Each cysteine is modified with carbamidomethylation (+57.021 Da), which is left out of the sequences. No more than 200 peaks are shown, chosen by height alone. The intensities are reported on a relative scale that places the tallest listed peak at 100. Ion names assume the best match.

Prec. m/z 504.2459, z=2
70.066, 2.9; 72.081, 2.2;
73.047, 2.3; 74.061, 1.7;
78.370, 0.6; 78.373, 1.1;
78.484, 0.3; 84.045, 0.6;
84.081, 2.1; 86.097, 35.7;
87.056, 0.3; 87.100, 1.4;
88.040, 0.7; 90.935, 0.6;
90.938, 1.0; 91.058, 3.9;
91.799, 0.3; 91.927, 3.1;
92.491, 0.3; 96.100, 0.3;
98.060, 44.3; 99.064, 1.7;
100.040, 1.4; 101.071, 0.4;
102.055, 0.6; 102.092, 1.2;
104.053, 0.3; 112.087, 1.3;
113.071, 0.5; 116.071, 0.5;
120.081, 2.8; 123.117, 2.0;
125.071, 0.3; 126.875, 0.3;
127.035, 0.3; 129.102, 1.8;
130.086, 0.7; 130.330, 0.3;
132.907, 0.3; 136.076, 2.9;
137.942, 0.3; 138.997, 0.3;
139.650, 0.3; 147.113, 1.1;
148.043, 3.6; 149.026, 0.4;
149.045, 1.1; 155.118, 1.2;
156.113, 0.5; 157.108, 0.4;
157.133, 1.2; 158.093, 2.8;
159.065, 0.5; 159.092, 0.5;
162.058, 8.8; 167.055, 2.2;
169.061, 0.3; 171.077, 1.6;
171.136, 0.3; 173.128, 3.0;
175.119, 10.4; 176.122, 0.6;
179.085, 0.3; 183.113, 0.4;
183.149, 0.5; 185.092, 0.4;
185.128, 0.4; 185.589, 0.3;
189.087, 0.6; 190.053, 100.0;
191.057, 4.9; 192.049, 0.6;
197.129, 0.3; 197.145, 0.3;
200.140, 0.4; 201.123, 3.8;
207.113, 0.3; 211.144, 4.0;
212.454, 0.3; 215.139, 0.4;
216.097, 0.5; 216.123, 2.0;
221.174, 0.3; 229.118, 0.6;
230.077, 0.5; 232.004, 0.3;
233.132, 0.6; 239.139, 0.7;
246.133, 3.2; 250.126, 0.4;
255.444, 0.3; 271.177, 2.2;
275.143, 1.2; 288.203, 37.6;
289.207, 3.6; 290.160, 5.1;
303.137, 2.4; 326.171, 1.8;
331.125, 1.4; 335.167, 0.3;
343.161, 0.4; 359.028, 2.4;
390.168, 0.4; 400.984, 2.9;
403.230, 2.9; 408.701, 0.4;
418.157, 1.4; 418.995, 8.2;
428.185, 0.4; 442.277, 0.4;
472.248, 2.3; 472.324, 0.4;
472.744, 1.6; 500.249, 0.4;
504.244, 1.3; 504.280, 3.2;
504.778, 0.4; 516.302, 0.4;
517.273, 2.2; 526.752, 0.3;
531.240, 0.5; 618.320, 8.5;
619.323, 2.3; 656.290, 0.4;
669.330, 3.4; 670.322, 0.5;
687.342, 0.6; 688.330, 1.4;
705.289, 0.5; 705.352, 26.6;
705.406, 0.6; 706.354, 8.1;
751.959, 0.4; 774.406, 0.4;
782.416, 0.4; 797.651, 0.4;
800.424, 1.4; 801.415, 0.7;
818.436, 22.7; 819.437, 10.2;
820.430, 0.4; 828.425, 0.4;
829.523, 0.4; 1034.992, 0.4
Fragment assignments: 74.061 immonium T, 86.097 immonium L/I, 87.056 immonium N, 87.100 immonium L/I isotope, 88.040 immonium D, 104.053 immonium M, 112.087 immonium R-NH3, 157.108 y1-H2O, 158.093 y1-NH3, 162.058 a1, 171.077 internal-ST-H2O, 173.128 internal-IS-CO, 175.119 y1, 176.122 y1 isotope, 183.113 internal-IS-H2O, 189.087 internal-ST, 190.053 b1, 191.057 b1 isotope, 201.123 internal-IS, 216.097 internal-TN, 229.118 internal-DL, 230.077 internal-ND, 239.139 b2-CH4SO, 271.177 y2-NH3, 275.143 a2, 288.203 y2, 289.207 y2 isotope, 303.137 b2, 326.171 b3-CH4SO, 331.125 internal-TND, 343.161 internal-NDL, 390.168 b3, 403.230 y3, 418.157 internal-STND, 472.248 parent-CH4SO²⁺, 500.249 y4-NH3, 504.244 parent²⁺, 517.273 y4, 618.320 y5, 619.323 y5 isotope, 656.290 b6-CH4SO, 687.342 y6-H2O, 688.330 y6-NH3, 705.352 y6, 706.354 y6 isotope, 800.424 y7-H2O, 801.415 y7-NH3, 818.436 y7, 819.437 y7 isotope
Call: (+42.01)-M(+15.99)ISTNDLR
Assignment confidence: almost certain
Also possible: none found
Formula: C40H70N12O16S
Calculated monoisotopic mass: 1006.4753 Da
Mass error: +1.9 ppm
Explained intensity: 69%
Bond coverage: 7 of 7
Precursor neutral mass: 1006.477 Da

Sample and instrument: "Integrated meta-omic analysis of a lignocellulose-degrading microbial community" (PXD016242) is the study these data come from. Recorded for this sample: organism: SEM1b microbial consortium (Ruminiclostridium thermocellum, Coprothermobacter proteolyticus, Methanothermobacter thermautotrophicus and others); material: cells from culture; medium: spruce cellulose medium; time: 13 h. Proteins were subjected to digestion with trypsin. Recorded with HCD fragmentation (instrument: Q Exactive).